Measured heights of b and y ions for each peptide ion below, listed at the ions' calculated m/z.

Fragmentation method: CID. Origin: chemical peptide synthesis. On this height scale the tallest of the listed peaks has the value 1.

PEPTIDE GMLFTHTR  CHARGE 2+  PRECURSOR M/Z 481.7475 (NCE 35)
175.12;0.044 <y_1>,
189.07;0.203 <b_2>,
276.17;0.159 <y_2>,
302.15;0.237 <b_3>,
331.17;0.183 <y_5^2>,
344.17;0.006 <b_6^2>,
387.72;1.000 <y_6^2>,
413.23;0.295 <y_3>,
449.22;0.146 <b_4>,
453.24;0.172 <y_7^2>,
514.27;0.699 <y_4>,
550.27;0.049 <b_5>,
661.34;0.988 <y_5>,
687.33;0.108 <b_6>,
774.43;0.350 <y_6>,
788.38;0.053 <b_7>,
905.47;0.004 <y_7>

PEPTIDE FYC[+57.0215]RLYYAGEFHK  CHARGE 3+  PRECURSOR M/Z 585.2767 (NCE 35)
216.12;0.005 <y_3^2>,
284.17;0.047 <y_2>,
309.16;0.038 <y_5^2>,
311.14;0.054 <b_2>,
314.14;0.020 <b_4^2>,
344.67;0.055 <y_6^2>,
426.21;0.166 <y_7^2>,
431.24;0.064 <y_3>,
452.21;0.123 <b_6^2>,
471.17;0.063 <b_3>,
507.74;0.078 <y_8^2>,
533.74;0.098 <b_7^2>,
560.28;0.077 <y_4>,
569.26;0.123 <b_8^2>,
597.77;0.019 <b_9^2>,
617.30;0.477 <y_5>,
627.27;0.043 <b_4>,
642.33;0.063 <y_10^2>,
662.29;0.027 <b_10^2>,
688.34;0.495 <y_6>,
722.35;1.000 <y_11^2>,
740.35;0.120 <b_5>,
803.88;0.356 <y_12^2>,
804.36;0.356 <b_12^2>,
851.40;0.310 <y_7>,
903.42;0.227 <b_6>,
1014.47;0.041 <y_8>,
1066.48;0.052 <b_7>,
1127.55;0.001 <y_9>,
1137.52;0.019 <b_8>,
1194.54;0.004 <b_9>,
1323.58;0.005 <b_10>,
1470.65;0.009 <b_11>

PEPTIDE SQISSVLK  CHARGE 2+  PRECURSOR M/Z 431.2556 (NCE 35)
147.11;0.020 <y_1>,
216.10;0.470 <b_2>,
260.20;0.048 <y_2>,
267.17;0.001 <y_5^2>,
323.71;0.001 <y_6^2>,
329.18;0.113 <b_3>,
359.27;0.007 <y_3>,
387.74;0.029 <y_7^2>,
416.21;0.014 <b_4>,
446.30;0.030 <y_4>,
503.25;0.001 <b_5>,
533.33;0.367 <y_5>,
602.31;0.060 <b_6>,
646.41;1.000 <y_6>,
715.40;0.025 <b_7>,
774.47;0.001 <y_7>

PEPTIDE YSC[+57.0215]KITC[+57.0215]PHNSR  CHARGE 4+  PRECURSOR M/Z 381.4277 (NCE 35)
175.12;0.016 <y_1>,
188.60;0.005 <y_3^2>,
204.11;0.004 <y_5^3>,
251.10;0.065 <b_2>,
257.13;0.042 <y_4^2>,
257.45;0.042 <y_6^3>,
262.15;0.068 <y_2>,
270.12;0.025 <b_4^2>,
291.13;0.022 <y_7^3>,
305.66;0.105 <y_5^2>,
326.66;0.033 <b_5^2>,
328.83;0.086 <y_8^3>,
371.53;0.063 <y_9^3>,
376.19;0.064 <y_3>,
377.18;0.004 <b_6^2>,
385.67;0.026 <y_6^2>,
411.13;0.066 <b_3>,
421.19;0.024 <b_10^3>,
424.87;1.000 <y_10^3>,
436.20;0.398 <y_7^2>,
457.20;0.336 <b_7^2>,
492.74;0.130 <y_8^2>,
513.25;0.033 <y_4>,
539.23;0.026 <b_4>,
556.79;0.121 <y_9^2>,
574.25;0.009 <b_9^2>,
610.31;0.117 <y_5>,
631.28;0.002 <b_10^2>,
652.31;0.007 <b_5>,
680.32;0.001 <y_11^2>,
753.36;0.002 <b_6>,
770.34;0.005 <y_6>,
871.38;0.002 <y_7>,
913.39;0.001 <b_7>

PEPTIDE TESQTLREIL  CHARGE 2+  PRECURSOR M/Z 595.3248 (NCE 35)
231.10;0.075 <b_2>,
245.19;0.023 <y_2>,
318.13;0.012 <b_3>,
322.21;0.001 <y_5^2>,
374.23;0.015 <y_3>,
408.71;0.014 <b_7^2>,
446.19;0.019 <b_4>,
473.24;0.296 <b_8^2>,
480.28;0.034 <y_8^2>,
529.78;1.000 <b_9^2>,
530.33;1.000 <y_4>,
544.80;0.005 <y_9^2>,
547.24;0.022 <b_5>,
643.41;0.056 <y_5>,
660.32;0.028 <b_6>,
744.46;0.066 <y_6>,
816.42;0.078 <b_7>,
872.52;0.023 <y_7>,
945.46;0.264 <b_8>,
959.55;0.168 <y_8>,
1058.55;0.066 <b_9>,
1088.59;0.001 <y_9>

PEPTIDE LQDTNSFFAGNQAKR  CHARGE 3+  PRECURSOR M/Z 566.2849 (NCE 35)
175.12;0.001 <y_1>,
242.15;0.057 <b_2>,
303.21;0.001 <y_2>,
308.68;0.001 <y_5^2>,
337.19;0.002 <y_6^2>,
357.18;0.013 <b_3>,
372.71;0.003 <y_7^2>,
374.25;0.002 <y_3>,
446.24;0.010 <y_8^2>,
458.22;0.004 <b_4>,
502.31;0.004 <y_4>,
519.78;0.007 <y_9^2>,
572.27;0.001 <b_5>,
616.35;0.002 <y_5>,
620.32;0.017 <y_11^2>,
659.30;0.003 <b_6>,
670.84;0.094 <y_12^2>,
673.37;0.008 <y_6>,
728.35;1.000 <y_13^2>,
744.41;0.007 <y_7>,
761.87;0.003 <b_14^2>,
792.38;0.099 <y_14^2>,
806.37;0.003 <b_7>,
891.48;0.005 <y_8>,
953.44;0.001 <b_8>,
1024.47;0.001 <b_9>,
1038.55;0.001 <y_9>,
1081.49;0.001 <b_10>,
1125.58;0.001 <y_10>,
1195.54;0.001 <b_11>,
1239.62;0.001 <y_11>,
1455.70;0.001 <y_13>